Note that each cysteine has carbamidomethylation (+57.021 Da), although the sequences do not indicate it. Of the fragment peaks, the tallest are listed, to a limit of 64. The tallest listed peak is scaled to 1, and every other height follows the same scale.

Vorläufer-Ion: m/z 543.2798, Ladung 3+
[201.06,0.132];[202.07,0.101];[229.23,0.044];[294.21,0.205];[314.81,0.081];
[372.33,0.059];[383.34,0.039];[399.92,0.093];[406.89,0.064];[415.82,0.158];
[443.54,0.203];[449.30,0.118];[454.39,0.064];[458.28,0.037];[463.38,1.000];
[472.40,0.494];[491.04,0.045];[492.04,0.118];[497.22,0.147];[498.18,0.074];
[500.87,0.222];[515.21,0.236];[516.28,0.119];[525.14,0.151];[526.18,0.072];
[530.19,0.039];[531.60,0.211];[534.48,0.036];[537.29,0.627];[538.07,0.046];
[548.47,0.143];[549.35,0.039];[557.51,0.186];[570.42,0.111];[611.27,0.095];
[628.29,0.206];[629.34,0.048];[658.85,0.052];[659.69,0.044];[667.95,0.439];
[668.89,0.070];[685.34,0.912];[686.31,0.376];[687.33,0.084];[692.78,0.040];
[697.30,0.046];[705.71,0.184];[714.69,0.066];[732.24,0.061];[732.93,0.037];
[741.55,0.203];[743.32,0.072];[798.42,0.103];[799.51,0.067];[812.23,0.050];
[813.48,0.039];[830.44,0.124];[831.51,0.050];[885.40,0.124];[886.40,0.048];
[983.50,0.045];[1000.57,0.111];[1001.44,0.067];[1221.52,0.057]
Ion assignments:
294.21  y2+ +FK
570.42  y4+ +YL
685.34  y5+ +D
798.42  y6+ +L
399.92  y6++
885.40  y7+ +S
443.54  y7++
1000.57  y8+ +D
500.87  y8++
557.51  y9++ +L
201.06  b2+ +AE
515.21  b5+ +QSV
628.29  b6+ +L
314.81  b6++
743.32  b7+ +D
372.33  b7++
830.44  b8+ +S
415.82  b8++
472.40  b9++ +L
1221.52  b11+ +DY
667.95  b12++ +L
741.55  b13++ +F
548.47  y9-H2O++
497.22  b5-H2O+
463.38  b9-H2O++
658.85  b12-H2O++
611.27  b11++ or b6-NH3+
537.29  precursor-H2O+++
629.34  b6+ 13C
686.31  y5+ 13C
799.51  y6+ 13C
831.51  b8+ 13C
886.40  y7+ 13C
1001.44  y8+ 13C
Proposed peptide: AEQSVLDSLDYLFK, 0.99
PTMs: none
Formula: C74H114N16O25
Calculated mass: 1626.8141 Da
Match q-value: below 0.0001
Precursor neutral mass: 1626.818 Da
Stretches of unproven order: A1-E2, Q3-V5

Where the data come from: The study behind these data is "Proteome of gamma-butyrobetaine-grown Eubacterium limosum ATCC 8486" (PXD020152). The sample analysed here came from Eubacterium limosum. Recorded for this sample: strain: ATCC 8486; genome: CP019962.1; material: cells; treatment: gamma-butyrobetaine as growth substrate; dose: 50 mM; medium: defined anaerobic low salt medium. The digesting enzyme was trypsin. Instrument | Orbitrap Fusion. Fragment tolerance: 0.5 m/z.